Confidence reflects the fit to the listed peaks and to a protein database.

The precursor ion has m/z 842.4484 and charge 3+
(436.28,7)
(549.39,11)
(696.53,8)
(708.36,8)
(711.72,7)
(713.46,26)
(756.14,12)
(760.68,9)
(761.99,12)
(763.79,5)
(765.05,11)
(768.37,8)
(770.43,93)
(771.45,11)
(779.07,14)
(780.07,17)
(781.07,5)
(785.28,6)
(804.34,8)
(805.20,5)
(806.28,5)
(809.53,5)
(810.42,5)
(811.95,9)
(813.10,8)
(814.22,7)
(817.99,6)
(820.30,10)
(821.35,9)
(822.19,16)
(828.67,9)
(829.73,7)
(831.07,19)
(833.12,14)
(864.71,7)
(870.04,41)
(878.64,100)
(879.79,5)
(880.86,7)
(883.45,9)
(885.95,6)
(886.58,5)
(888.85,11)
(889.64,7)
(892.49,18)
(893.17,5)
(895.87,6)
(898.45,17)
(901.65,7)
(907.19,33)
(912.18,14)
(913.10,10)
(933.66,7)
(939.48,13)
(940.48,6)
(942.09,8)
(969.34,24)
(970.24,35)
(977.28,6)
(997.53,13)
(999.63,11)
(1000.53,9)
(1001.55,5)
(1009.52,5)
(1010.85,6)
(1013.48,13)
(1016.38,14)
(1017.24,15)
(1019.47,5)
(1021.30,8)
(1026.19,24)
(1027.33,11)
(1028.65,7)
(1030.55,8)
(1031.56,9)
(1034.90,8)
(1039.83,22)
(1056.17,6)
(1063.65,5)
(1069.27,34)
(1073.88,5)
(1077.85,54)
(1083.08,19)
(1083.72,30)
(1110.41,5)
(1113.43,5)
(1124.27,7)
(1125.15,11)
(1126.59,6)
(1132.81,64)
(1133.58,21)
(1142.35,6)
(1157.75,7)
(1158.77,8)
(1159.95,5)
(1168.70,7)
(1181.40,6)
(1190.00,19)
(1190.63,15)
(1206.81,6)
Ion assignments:
y6: 713.46
y7 +G: 770.43
y8 +I: 883.45
y9 +N: 997.53
y10 +E: 1126.59
y19^2+: 1077.85
y20^3+ +E: 761.99
b14^2+: 765.05
b15^2+ +N: 822.19
b16^2+ +I: 878.64
b17^2+ +G: 907.19
b20^2+ +PQV: 1069.27
b22^2+ +EI: 1190.00
y7 M+1: 771.45
Best match: GNAEPIETFKQALENIGPQVEIK
Match probability: 99%
Elemental formula: C112H181N29O37
Calculated mass: 2524.3173 Da
Cleavages seen: 9 of 22
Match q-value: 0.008
Observed mass: 2524.323 Da
Stretches of unproven order: G1-A3, P5-L13, P18-V20, E21-I22

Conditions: The study's record names Bathymodiolus thermophilus and Bathymodiolus azoricus. Sample details: material: gill tissue. enzyme=trypsin. Low-resolution MS/MS; allow 0.5 m/z on fragment masses.